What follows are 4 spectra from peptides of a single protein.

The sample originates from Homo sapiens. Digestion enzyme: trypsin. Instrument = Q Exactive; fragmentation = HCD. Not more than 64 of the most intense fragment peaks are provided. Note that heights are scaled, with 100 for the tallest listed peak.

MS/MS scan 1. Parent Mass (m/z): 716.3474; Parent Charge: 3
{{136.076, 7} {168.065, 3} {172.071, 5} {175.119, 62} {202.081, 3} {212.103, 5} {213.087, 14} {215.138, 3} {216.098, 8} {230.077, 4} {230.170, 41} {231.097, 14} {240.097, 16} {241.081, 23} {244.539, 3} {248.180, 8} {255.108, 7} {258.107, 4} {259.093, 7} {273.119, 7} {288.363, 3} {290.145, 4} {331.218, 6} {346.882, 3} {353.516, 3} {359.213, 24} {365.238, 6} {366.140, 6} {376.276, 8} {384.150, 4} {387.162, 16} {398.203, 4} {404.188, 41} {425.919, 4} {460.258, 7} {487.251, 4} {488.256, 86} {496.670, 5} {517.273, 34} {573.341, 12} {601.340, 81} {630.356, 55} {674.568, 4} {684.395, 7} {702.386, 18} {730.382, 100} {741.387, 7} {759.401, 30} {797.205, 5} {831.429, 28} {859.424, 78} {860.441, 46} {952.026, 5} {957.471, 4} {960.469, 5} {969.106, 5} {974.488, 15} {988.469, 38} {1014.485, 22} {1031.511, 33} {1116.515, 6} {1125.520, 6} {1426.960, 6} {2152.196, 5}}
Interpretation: [+229.1629]-EELEEEQGNTELINDR - secure
Explained peaks: {"175.119": "y1", "290.145": "y2", "404.188": "y3", "517.273": "y4", "630.356": "y5", "759.401": "y6", "860.441": "y7", "974.488": "y8", "1031.511": "y9", "359.213": "b1", "488.256": "b2", "601.340": "b3", "730.382": "b4", "859.424": "b5", "988.469": "b6", "1116.515": "b7", "273.119": "y2-NH3", "387.162": "y3-NH3", "741.387": "y6-H2O", "957.471": "y8-NH3", "1014.485": "y9-NH3", "331.218": "a1", "460.258": "a2", "573.341": "a3", "702.386": "a4", "831.429": "a5", "960.469": "a6", "172.071": "GN internal", "202.081": "ND-CO internal", "213.087": "TE-H2O internal", "216.098": "NT internal", "230.077": "ND internal", "231.097": "TE internal", "240.097": "EQ-H2O internal", "241.081": "EE-H2O internal", "258.107": "EQ internal", "259.093": "EE internal", "230.170": "intact tag"}

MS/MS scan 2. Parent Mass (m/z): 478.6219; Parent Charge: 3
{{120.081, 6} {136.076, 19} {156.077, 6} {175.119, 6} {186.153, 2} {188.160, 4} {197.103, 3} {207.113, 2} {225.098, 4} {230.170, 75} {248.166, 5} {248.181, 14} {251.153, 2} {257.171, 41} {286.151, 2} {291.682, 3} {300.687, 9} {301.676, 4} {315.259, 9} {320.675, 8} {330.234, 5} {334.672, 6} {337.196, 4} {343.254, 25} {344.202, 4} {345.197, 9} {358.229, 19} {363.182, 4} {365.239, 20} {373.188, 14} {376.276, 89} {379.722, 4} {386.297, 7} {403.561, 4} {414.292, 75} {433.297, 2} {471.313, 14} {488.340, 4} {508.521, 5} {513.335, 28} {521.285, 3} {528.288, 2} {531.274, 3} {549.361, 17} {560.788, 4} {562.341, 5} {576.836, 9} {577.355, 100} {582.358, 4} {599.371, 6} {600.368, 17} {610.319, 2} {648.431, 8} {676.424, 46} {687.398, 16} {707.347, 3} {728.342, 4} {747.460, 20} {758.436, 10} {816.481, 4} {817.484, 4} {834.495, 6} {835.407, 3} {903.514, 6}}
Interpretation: [+229.1629]-LAYVASSHK[+229.1629] - secure
Explained peaks: {"376.276": "y1", "513.335": "y2", "257.171": "y2^2", "600.368": "y3", "300.687": "y3^2", "687.398": "y4", "344.202": "y4^2", "758.436": "y5", "379.722": "y5^2", "343.254": "b1", "414.292": "b2", "577.355": "b3", "676.424": "b4", "747.460": "b5", "834.495": "b6", "582.358": "y3-H2O", "291.682": "y3-H2O^2", "816.481": "b6-H2O", "903.514": "b7-H2O", "315.259": "a1", "386.297": "a2", "549.361": "a3", "648.431": "a4", "197.103": "SH-CO internal", "225.098": "SH internal", "136.076": "Imm-Y", "230.170": "intact tag", "817.484": "b6-H2O iso1"}

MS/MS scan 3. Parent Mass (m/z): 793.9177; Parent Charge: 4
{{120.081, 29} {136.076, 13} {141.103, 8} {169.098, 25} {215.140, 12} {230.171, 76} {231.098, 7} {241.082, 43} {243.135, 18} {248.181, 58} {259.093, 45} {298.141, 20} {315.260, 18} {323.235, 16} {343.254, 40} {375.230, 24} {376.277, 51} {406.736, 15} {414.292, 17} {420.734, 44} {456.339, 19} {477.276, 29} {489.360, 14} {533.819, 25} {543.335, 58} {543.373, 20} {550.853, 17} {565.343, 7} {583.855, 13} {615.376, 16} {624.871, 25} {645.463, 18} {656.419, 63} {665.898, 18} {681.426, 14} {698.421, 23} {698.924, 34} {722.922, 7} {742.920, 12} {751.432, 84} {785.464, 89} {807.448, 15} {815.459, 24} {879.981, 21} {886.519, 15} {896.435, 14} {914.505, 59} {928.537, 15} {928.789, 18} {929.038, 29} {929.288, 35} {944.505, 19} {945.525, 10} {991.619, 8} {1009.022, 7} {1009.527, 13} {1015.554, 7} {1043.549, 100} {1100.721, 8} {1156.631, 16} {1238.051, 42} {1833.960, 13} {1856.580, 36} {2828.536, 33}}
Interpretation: [+229.1629]-IAQ[+0.9840]LEEELEEEQGNTELINDRLK[+229.1629] - secure
Explained peaks: {"376.277": "y1", "489.360": "y2", "645.463": "y3", "323.235": "y3^2", "550.853": "y7^2", "615.376": "y8^2", "665.898": "y9^2", "722.922": "y10^2", "751.432": "y11^2", "815.459": "y12^2", "879.981": "y13^2", "944.505": "y14^2", "1009.022": "y15^2", "343.254": "b1", "414.292": "b2", "543.335": "b3", "656.419": "b4", "785.464": "b5", "914.505": "b6", "1043.549": "b7", "1156.631": "b8", "742.920": "y11-NH3^2", "315.260": "a1", "1015.554": "a7", "215.140": "Q[+0.9840]L-CO internal", "231.098": "TE internal", "241.082": "EE-H2O internal", "243.135": "Q[+0.9840]L internal", "259.093": "EE internal", "230.171": "intact tag", "1009.527": "y15^2 iso1"}

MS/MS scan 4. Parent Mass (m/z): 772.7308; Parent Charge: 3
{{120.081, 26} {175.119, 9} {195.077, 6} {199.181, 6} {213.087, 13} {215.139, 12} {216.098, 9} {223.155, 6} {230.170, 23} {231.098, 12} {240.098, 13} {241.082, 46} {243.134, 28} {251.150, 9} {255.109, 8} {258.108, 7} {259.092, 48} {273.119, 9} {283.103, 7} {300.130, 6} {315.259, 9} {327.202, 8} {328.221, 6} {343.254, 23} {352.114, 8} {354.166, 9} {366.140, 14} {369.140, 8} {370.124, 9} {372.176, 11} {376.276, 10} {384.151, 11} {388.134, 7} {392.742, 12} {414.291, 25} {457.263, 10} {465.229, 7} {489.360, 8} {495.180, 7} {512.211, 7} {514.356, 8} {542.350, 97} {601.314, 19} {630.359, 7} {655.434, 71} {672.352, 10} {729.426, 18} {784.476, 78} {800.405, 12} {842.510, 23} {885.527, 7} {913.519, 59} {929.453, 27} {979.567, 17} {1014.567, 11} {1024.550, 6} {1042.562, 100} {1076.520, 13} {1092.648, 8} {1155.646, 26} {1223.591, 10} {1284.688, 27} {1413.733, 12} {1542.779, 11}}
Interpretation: [+229.1629]-IAQLEEELEEEQGNTELI - probable
Explained peaks: {"343.254": "b1", "414.291": "b2", "542.350": "b3", "655.434": "b4", "784.476": "b5", "913.519": "b6", "1042.562": "b7", "1155.646": "b8", "1284.688": "b9", "1413.733": "b10", "1542.779": "b11", "457.263": "y4-H2O", "1024.550": "b7-H2O", "315.259": "a1", "514.356": "a3", "885.527": "a6", "1014.567": "a7", "213.087": "TE-H2O internal", "215.139": "LE-CO internal", "216.098": "NT internal", "231.098": "TE internal", "240.098": "EQ-H2O internal", "241.082": "EE-H2O internal", "243.134": "LE internal", "255.109": "GNT-H2O internal", "258.108": "EQ internal", "259.092": "EE internal", "273.119": "GNT internal", "300.130": "QGN internal", "354.166": "LEE-H2O internal", "370.124": "EEE-H2O internal", "372.176": "LEE internal", "388.134": "EEE internal", "230.170": "intact tag"}

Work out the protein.
Myosin-9 (MYH9, P35579).